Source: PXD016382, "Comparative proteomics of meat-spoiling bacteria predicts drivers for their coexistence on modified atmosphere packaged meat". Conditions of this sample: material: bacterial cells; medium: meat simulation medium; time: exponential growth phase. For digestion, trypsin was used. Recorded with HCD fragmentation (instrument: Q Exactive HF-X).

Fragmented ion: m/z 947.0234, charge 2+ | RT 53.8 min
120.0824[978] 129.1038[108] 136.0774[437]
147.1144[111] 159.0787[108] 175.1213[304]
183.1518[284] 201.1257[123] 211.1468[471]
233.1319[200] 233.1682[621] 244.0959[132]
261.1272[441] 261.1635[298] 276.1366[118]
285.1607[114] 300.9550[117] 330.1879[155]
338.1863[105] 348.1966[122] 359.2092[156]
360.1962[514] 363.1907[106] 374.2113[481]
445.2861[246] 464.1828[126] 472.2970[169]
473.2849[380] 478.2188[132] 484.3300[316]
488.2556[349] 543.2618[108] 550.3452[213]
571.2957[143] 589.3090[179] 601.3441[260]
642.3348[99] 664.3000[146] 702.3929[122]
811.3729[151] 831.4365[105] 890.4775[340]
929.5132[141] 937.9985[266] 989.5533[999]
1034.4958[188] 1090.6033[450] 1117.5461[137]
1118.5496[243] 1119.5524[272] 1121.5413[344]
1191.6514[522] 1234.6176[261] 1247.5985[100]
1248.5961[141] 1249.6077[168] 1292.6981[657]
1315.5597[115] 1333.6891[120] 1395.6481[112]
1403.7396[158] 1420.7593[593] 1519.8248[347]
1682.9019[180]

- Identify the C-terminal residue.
  Arginine, R.

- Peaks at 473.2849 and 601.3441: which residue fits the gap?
  It works out to 128.0592, which fits glutamine (Q) (residue mass 128.0586).

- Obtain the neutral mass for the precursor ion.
  From (m/z − 1.00728) × 2 we get 1892.032 Da.

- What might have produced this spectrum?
  IPYVQTTTPINDVIYR
Confidence in the match: 0.99
Other possibilities: n/a

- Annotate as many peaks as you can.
  136.0774 immonium Y; 175.1213 y1+; 183.1518 a2+; 211.1468 b2+; 233.1319 int(PY-CO); 261.1272 int(PY); 338.1863 y2+; 360.1962 int(PYV); 374.2113 b3+; 445.2861 a4+; 473.2849 b4+; 488.2556 int(PYVQ); 550.3452 y4+; 589.3090 int(PYVQT); 601.3441 b5+; 702.3929 b6+; 890.4775 y15++; 989.5533 y8+; 1090.6033 y9+; 1191.6514 y10+; 1292.6981 y11+; 1403.7396 y12-NH3+; 1420.7593 y12+; 1519.8248 y13+; 1682.9019 y14+
Probably co-isolated: QFVGQVISGENFDLPSR, 2+, precursor 946.99. Ions: 276.1366 b2+; 359.2092 y3+; 472.2970 y4+; 1121.5413 y10+; 1234.6176 y11+; 1333.6891 y12+